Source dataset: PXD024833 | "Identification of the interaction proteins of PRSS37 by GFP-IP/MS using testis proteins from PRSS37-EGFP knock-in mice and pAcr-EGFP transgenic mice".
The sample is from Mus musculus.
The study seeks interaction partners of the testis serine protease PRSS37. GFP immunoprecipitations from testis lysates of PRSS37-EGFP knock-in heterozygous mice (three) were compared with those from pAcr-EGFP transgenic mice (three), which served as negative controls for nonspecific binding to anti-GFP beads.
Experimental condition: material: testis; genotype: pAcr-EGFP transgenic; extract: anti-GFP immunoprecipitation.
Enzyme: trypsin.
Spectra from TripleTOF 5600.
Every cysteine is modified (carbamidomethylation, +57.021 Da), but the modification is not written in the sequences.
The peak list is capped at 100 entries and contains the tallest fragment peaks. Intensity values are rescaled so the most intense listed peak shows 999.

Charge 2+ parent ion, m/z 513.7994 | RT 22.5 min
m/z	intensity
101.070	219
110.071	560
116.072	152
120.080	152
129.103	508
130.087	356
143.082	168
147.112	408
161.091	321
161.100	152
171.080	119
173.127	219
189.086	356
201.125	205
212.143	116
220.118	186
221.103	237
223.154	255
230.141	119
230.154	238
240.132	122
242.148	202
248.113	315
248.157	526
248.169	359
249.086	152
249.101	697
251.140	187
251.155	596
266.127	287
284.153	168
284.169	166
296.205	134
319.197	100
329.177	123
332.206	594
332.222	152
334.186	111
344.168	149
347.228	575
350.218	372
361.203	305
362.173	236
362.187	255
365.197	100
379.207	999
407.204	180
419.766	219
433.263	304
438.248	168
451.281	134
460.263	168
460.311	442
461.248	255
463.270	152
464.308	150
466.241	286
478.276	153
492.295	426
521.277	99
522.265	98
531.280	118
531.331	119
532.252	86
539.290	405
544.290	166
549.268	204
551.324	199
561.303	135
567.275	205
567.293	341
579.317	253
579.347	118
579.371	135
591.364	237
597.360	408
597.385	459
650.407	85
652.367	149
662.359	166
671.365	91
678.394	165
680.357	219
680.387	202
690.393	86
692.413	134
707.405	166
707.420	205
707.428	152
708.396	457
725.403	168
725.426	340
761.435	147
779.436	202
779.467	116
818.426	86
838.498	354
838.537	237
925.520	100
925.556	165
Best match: TSLQHLVTK
Reliability: secure
Molecular formula: C45H79N13O14 | Backbone bonds with an ion: 7 of 8 | Protein match: Kinesin-like protein KIF15 (Kif15, Q6P9L6) | Residues: 1171-1179 | Observed mass: 1025.584 Da | Order not shown by the fragments: Q4-H5
Ions assigned: {"101.070": "immonium Q", "110.071": "immonium H", "129.103": "y1-H2O", "130.087": "y1-NH3", "147.112": "y1", "161.091": "a2", "189.086": "b2", "230.154": "y2-H2O", "248.157": "y2", "284.153": "b5++", "347.228": "y3", "350.218": "int HLV", "379.207": "int LQH", "419.766": "y7++", "460.311": "y4", "463.270": "y8++", "466.241": "int SLQH", "478.276": "int QHLV", "492.295": "int LQHL", "539.290": "a5", "549.268": "b5-H2O", "567.293": "b5", "579.371": "y5-H2O", "662.359": "b6-H2O", "707.420": "y6-H2O", "708.396": "y6-NH3", "725.426": "y6", "761.435": "b7-H2O", "779.436": "b7", "838.498": "y7", "925.556": "y8"}